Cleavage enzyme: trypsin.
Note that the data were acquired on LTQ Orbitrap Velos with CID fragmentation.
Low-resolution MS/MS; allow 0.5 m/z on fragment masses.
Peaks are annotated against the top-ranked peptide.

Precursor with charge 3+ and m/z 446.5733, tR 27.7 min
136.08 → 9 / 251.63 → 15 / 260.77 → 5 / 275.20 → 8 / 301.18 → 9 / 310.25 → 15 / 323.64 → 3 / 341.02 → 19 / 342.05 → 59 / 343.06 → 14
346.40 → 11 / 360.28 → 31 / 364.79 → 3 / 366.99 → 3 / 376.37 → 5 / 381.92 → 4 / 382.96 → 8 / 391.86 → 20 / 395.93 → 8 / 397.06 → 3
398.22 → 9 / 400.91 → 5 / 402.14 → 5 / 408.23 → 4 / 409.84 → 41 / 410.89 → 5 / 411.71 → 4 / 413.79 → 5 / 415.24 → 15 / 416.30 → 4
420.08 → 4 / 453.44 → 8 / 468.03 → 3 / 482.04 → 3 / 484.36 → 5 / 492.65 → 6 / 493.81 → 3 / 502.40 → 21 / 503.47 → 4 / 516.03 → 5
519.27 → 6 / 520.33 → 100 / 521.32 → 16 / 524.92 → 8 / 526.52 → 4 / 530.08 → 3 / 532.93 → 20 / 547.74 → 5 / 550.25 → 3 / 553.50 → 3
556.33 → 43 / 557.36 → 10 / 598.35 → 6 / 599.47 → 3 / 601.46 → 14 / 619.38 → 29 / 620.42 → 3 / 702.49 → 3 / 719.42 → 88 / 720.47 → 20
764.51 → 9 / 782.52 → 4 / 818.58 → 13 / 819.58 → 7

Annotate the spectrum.
136.08 is Imm-Y, 260.77 is y6++, 275.20 is y3, 301.18 is y7-H2O++, 310.25 is y7++, 360.28 is b6++, 376.37 is y4, 391.86 is y8++, 409.84 is b7++, 415.24 is y5-H2O or a4, 453.44 is b8++, 520.33 is y6, 521.32 is y6 M+1, 556.33 is b5, 557.36 is b5 M+1, 619.38 is y7, 620.42 is y7 M+1, 719.42 is b6, 720.47 is b6 M+1, 782.52 is y8, 818.58 is b7, 819.58 is b7 M+1

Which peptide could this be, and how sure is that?
KGQELYVSGTAGK (confidence 0.99)

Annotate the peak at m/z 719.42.
The annotation at m/z 719.42 is b6, which stands for the first 6 residues (KGQELY), charge 1+.

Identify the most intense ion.
The ion at m/z 520.33 is y6, corresponding to the last 6 residues (SGTAGK), charge 1+.